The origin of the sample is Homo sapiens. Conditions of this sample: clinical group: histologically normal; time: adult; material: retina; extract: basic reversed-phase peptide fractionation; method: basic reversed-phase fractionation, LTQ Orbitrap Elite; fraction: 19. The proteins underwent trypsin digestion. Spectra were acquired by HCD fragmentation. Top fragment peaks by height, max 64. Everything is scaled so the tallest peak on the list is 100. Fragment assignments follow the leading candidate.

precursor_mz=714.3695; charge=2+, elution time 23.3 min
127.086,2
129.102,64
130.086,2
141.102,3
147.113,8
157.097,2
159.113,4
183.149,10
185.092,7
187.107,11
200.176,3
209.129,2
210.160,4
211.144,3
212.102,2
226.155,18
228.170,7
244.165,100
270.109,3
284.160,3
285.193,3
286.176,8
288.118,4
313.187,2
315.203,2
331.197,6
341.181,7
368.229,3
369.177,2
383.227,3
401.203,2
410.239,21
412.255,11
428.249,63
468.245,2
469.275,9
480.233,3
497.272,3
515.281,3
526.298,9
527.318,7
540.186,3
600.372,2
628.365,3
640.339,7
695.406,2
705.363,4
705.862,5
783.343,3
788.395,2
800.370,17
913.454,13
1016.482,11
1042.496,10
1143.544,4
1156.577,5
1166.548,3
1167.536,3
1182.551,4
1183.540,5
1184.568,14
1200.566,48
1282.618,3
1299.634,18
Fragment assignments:
- y2, 244.165
- y1-H2O, 129.102
- y12, 1200.566
- y2-H2O, 226.155
- y13, 1299.634
- y8, 800.370
- b12, 1184.568
- y9, 913.454
- b10, 1016.482
- y4, 412.255
- y10, 1042.496
- y6, 526.298
- y5, 469.275
- y1, 147.113
- y7, 640.339
- b2, 228.170
- a12, 1156.577
- y12-NH3, 1183.540
- precursor-NH3(2+), 705.862
- y12-H2O, 1182.551
- y11, 1143.544
- int GTE, 288.118
- b2-H2O, 210.160
- precursor-H2O(2+), 705.363
- b3, 285.193
- a2, 200.176
- y13-NH3, 1282.618
- b9(2+), 480.233
- b2-NH3, 211.144
- int GTE-H2O, 270.109
- b5-H2O, 497.272
- b5, 515.281
- b6, 628.365
- b12-NH3, 1167.536
- b4-H2O, 368.229
- y8-NH3, 783.343
- int GGP, 212.102
- y3, 315.203
- a6, 600.372
- int VG, 157.097
- b7, 788.395
- int GTEI, 401.203
- y1-NH3, 130.086
Candidates:
* KVGTEIC[+57.0215]NGGPAPK (confident)
Bond coverage: 13 of 13
Neutral mass: 1426.724 Da
Stretches of unproven order: none